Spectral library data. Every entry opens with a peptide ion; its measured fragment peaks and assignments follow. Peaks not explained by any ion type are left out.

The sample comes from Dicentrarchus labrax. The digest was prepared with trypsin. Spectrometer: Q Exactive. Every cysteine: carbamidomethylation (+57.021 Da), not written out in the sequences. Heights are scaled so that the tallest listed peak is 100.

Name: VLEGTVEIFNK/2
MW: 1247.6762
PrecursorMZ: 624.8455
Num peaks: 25
102.055 5 imm(E)
120.081 13 imm(F)
129.102 22 y(1)-H2O
130.086 5 y(1)-NH3
147.113 9 y(1)
173.128 6 int. TV-CO
185.165 100 a(2)
201.123 4 int. TV
213.160 40 b(2)
215.139 9 int. LE-CO
229.118 5 int. VE
243.134 7 int. LE
261.156 16 y(2)
342.202 4 b(3)
387.186 6 int. EGTV
391.198 4 y(3)-NH3
408.224 25 y(3)
482.260 4 b(5)-H2O
500.272 4 b(5)
521.308 17 y(4)
650.350 14 y(5)
749.420 5 y(6)
907.487 16 y(8)
1018.520 6 y(9)-H2O
1036.530 19 y(9)
Estimated probability: 99%

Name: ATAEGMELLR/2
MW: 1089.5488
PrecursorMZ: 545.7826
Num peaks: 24
84.045 26 imm(E-H2O)
86.097 100 imm(L/I)
102.055 16 imm(E)
104.053 7 imm(M)
145.097 49 a(2)
155.081 52 b(2)-H2O
159.077 11 int. EG-CO
173.092 53 b(2)
175.119 36 y(1)
183.077 4 int. AE-H2O
187.071 5 int. EG
201.087 19 int. AE
226.118 39 b(3)-H2O
258.109 5 int. AEG
271.176 5 y(2)-NH3
288.203 11 y(2)
384.260 6 y(3)-NH3
401.286 17 y(3)
530.328 14 y(4)
661.369 10 y(5)
718.391 72 y(6)
829.419 7 y(7)-H2O
847.432 31 y(7)
918.470 29 y(8)
Estimated probability: 99%

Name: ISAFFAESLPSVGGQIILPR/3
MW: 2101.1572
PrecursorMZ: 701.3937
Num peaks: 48
157.097 12 int. VG
167.081 18 int. PS-H2O
173.129 7 a(2)
175.119 14 y(1)
183.113 12 b(2)-H2O
185.092 17 int. PS
186.087 5 int. GQ
191.118 5 int. AF-CO
201.087 5 int. AE
201.123 9 b(2)
219.113 7 int. AF
243.109 10 int. GGQ
254.150 16 b(3)-H2O
255.144 14 y(2)-NH3
266.150 10 int. PSV-H2O
267.149 5 int. FF-CO
270.108 5 int. AES-H2O
272.160 4 b(3)
272.172 36 y(2)
284.160 5 int. PSV
288.118 4 int. AES
288.134 5 int. SAF-H2O
295.144 6 int. FF
306.145 9 int. SAF
341.182 8 int. PSVG
348.156 7 int. FAE
356.193 7 int. GGQI
366.181 8 int. AFF
385.255 41 y(3)
453.214 7 int. SAFF
498.340 65 y(4)
526.262 13 int. PSVGGQ
566.298 4 b(5)
568.843 13 y(11)++
611.423 35 y(5)
739.481 10 y(6)
766.374 5 b(7)
796.503 31 y(7)
835.397 13 b(8)-H2O
836.491 5 y(8)-NH3
853.411 5 b(8)
853.525 100 y(8)
948.481 6 b(9)-H2O
952.593 23 y(9)
966.488 4 b(9)
1039.626 25 y(10)
1118.669 9 y(11)-H2O
1136.679 58 y(11)
Estimated probability: 99%

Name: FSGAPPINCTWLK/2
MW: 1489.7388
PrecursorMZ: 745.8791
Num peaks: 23
120.081 100 imm(F)
129.102 26 y(1)-H2O
130.086 17 y(1)-NH3
147.113 20 y(1)
159.092 17 imm(W)
207.113 15 a(2)
216.098 12 int. SGA
217.097 14 b(2)-H2O
235.108 12 b(2)
260.196 9 y(2)
274.118 82 b(3)-H2O
292.129 48 b(3)
308.197 8 int. PPI
335.171 23 a(4)
363.166 10 b(4)
422.239 7 int. PPIN
516.270 15 y(8)++
564.797 87 y(9)++
683.315 13 int. PPINCT
821.396 15 y(6)
934.483 9 y(7)
1031.533 29 y(8)
1128.586 77 y(9)
Estimated probability: 99%

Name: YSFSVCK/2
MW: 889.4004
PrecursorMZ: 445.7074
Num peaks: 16
72.081 31 imm(V)
84.081 13 imm(K-NH3)
120.081 24 imm(F)
129.102 12 y(1)-H2O
130.086 7 y(1)-NH3
133.043 3 imm(C(cam))
136.076 100 imm(Y)
147.113 12 y(1)
223.107 25 a(2)
251.102 6 b(2)
289.133 3 y(2)-H2O
307.143 31 y(2)
406.211 7 y(3)
493.243 9 y(4)
640.311 5 y(5)
727.342 5 y(6)
Estimated probability: 99%